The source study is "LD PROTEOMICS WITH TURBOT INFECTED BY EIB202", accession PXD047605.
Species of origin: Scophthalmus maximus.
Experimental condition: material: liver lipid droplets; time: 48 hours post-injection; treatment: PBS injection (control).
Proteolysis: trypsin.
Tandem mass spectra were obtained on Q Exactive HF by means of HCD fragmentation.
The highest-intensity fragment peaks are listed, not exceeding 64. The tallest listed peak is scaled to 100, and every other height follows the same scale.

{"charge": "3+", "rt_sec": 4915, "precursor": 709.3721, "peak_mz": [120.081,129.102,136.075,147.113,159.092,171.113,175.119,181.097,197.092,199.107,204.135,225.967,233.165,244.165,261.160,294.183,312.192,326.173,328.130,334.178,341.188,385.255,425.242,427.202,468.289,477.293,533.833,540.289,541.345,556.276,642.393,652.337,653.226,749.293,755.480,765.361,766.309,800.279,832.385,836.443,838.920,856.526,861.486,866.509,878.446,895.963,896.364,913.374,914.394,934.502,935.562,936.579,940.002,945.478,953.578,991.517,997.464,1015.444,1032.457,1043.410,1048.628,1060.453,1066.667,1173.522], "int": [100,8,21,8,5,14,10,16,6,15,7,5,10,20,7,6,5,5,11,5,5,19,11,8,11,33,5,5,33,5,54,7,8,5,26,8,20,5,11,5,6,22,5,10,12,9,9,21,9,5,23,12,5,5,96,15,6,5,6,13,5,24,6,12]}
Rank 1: IFM(ox)DNEFFLPTLTGVPLR
Est. probability: 99%
Monoisotopic mass: 2125.0918 Da
Precursor error: +1.3 ppm
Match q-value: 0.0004
Measured neutral mass: 2125.094 Da
Cleavage: one end was not made by the enzyme
Residues whose order the peaks leave open: I1-F2, M3-E6, G14-V15, P16-L17
Peak annotations:
ion	m/z
imm F	120.081
int. PT-CO	171.113
y1	175.119
int. PT-H2O	181.097
int. PT	199.107
a2	233.165
b2	261.160
int. LPT-H2O	294.183
int. LPT	312.192
y3	385.255
y9-H2O++	468.289
y9++	477.293
y10++	533.833
y5	541.345
y6	642.393
y7	755.480
b6	766.309
y8	856.526
b7	913.374
y9-H2O	935.562
y9	953.578
b8-NH3	1043.410
b8	1060.453
y10	1066.667
b9	1173.522